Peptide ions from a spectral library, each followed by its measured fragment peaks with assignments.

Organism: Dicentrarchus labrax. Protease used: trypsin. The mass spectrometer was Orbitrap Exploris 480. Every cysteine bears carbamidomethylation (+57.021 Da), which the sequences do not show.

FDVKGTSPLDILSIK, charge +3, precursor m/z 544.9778
120.081;97 Imm-F
129.102;50 y1-H2O
130.065;6
130.086;14 y1-NH3
131.081;18
136.076;25
147.113;33 y1
159.076;34
159.092;12
173.129;5 int(LS-CO)
175.119;11
183.149;19 int(PL-CO)
187.144;5
197.128;7
199.180;5
201.123;18 int(LS)
211.144;8 int(PL)
215.140;9
217.097;5
218.150;5
228.170;6 int(VK)
229.118;13 int(LD)
235.108;15 a2
260.198;15 y2
263.103;22 b2
288.119;29
326.171;14 int(PLD)
342.202;8 int(LDI)
347.229;32 y3
356.193;9
374.205;5 int(KGTS)
402.718;11
407.707;13 b8-H2O++
411.221;19
416.714;7 b8++
429.236;8 int(DILS)
430.277;5
449.783;30 y8++
460.314;30 y4
473.273;6
524.312;8
559.317;5
573.399;23 y5
574.393;7
613.307;5
630.354;11
634.274;12
636.380;7 y12++
636.894;7
648.336;6 b6
687.378;51 b13++
688.421;100 y6
690.423;6
699.349;14
705.352;5
717.356;34 b7-H2O
733.352;5
735.366;65 b7
800.466;18
801.500;42 y7
898.564;14 y8
929.506;6
1060.528;10 b10
1143.651;8 y11
Assignment confidence: very strong

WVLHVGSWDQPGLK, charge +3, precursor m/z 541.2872
120.081;13
129.102;30 y1-H2O
130.065;14
130.086;22 y1-NH3
132.081;20
136.076;22
147.113;46 y1
155.081;6
157.134;5
159.092;55 Imm-W
167.081;8
170.060;39
175.119;9
199.180;63
209.139;6
217.137;5
227.175;59
229.117;6
237.135;6
241.134;8
243.079;5
249.160;12
250.082;8
251.150;12
258.160;14 a2
260.197;34 y2
277.154;6
278.076;7
300.156;8
314.115;5
333.119;48
340.259;7
342.203;6
350.219;13 int(VLH)
363.200;5
373.281;9
409.117;15
413.240;6
414.271;32 y4
428.159;27
429.148;10
434.236;15
480.154;8
486.364;11
491.277;7
519.273;8
525.306;11 y5-NH3
581.303;49
595.181;22
601.393;21
612.311;11 y11++
657.358;13 y6
672.430;30
675.352;5
708.264;8
718.888;5
744.367;100
779.401;5
857.451;90
930.469;6 y8
969.503;5
970.530;12
987.489;23 y9
1086.558;14 y10
Assignment confidence: very strong